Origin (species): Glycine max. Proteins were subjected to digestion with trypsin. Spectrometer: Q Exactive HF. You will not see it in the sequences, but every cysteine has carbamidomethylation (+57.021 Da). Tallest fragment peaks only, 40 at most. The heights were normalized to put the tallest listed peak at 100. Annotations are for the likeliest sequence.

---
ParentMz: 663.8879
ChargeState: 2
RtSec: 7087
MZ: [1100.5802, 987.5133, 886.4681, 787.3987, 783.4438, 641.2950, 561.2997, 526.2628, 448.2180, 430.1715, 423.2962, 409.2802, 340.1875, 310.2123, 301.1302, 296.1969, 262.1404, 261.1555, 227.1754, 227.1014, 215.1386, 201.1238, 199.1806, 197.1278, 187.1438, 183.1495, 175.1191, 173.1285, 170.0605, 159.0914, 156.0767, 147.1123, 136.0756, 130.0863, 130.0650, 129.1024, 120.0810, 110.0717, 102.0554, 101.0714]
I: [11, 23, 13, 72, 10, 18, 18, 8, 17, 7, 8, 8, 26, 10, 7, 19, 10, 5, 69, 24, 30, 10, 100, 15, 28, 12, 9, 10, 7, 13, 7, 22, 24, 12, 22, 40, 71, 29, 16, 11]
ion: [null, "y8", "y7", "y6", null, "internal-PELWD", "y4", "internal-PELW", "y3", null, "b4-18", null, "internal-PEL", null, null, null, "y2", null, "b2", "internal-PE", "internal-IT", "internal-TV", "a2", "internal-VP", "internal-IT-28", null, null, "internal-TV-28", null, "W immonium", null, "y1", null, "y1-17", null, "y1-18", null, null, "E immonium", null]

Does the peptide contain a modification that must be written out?
Modifications to report: none.

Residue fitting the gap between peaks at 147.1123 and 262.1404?
That is a gap of 115.0281, so it matches aspartate (D) (residue mass 115.0269).

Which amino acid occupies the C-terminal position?
K, lysine.

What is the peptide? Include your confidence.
{"LLITVPELWDK": 0.99}

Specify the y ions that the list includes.
y1, y2, y3, y4, y6, y7 and y8.

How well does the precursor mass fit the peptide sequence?
The error is +1.3 ppm relative to the theoretical m/z of 663.8870.

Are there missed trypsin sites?
Missed sites: 0.